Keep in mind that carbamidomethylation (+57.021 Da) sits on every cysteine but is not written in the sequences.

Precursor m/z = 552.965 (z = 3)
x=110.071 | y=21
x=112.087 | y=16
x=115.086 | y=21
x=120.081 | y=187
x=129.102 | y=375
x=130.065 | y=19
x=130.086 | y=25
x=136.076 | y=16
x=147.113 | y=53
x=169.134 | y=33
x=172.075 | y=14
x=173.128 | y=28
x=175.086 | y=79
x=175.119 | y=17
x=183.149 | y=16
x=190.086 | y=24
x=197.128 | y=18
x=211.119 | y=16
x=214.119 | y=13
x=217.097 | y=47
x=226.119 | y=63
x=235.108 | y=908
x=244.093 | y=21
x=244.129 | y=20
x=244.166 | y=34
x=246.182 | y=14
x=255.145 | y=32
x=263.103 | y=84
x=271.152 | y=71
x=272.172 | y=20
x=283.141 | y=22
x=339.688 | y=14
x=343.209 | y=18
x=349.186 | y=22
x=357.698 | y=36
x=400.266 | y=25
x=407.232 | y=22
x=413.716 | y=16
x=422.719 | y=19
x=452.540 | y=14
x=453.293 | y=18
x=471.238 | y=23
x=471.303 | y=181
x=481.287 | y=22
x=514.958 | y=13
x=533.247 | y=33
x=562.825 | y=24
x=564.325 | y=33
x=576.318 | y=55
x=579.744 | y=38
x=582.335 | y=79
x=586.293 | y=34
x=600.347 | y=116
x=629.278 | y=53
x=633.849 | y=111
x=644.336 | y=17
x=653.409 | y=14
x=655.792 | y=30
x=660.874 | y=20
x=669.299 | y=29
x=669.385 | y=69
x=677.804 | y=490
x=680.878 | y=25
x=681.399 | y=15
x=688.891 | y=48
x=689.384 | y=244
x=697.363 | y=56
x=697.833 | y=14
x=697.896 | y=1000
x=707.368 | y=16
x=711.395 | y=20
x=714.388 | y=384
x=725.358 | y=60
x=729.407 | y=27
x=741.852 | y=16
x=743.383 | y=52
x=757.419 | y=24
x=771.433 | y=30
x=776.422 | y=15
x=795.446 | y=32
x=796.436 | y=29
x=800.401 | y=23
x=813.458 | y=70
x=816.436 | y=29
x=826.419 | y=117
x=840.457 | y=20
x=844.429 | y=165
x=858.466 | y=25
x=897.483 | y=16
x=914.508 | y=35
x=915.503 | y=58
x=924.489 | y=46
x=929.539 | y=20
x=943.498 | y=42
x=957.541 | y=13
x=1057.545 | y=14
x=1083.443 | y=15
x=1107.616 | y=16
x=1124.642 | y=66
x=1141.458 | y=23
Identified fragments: y1 +K = 147.113, y2 +P = 244.166, y3 +R = 400.266, y4 +A = 471.303, y5 +E = 600.347, y6 +N = 714.388, y6(2+) = 357.698, y7 +V = 813.458, y7(2+) = 407.232, y8 +T = 914.508, y10 +PL = 1124.642, y10(2+) = 562.825, y12(2+) +GR = 669.385, y13(2+) +G = 697.896, y14(2+) +F = 771.433, b2 +DF = 263.103, b5 +GGR = 533.247, b7 +PL = 743.383, b8 +T = 844.429, b8(2+) = 422.719, b9 +V = 943.498, b10 +N = 1057.545, b13(2+) +EAR = 707.368, y1-18 = 129.102, y1-17 = 130.086, y4-18 = 453.293, y5-18 = 582.335, y6-17 = 697.363, y6-17(2+) = 349.186, y7-18 = 795.446, y7-17 = 796.436, y8-17 = 897.483, y10-17 = 1107.616, y12-17(2+) = 660.874, y13-18(2+) = 688.891, y13-17(2+) = 689.384, b8-18 = 826.419, b8-18(2+) = 413.716, a2 = 235.108, a8 = 816.436, a9 = 915.503, internal VN = 214.119, internal NE = 244.093, internal GGR = 271.152, imm. R-17 = 112.087, imm. F = 120.081
Proposed peptide: DFGGRPLTVNEARPK (near certain, 99%)
Mods: none; Molecular formula: C72H117N23O22; Calculated monoisotopic mass: 1655.8744 Da; Matched intensity: 72%; Backbone bonds with an ion: 12 of 14; Neutral mass: 1655.873 Da; Order taken from the database: G4-R5, P6-L7

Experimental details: Proteins were proteolysed with trypsin. The peptide ions were fragmented by HCD; the mass spectrometer was Orbitrap Exploris 480.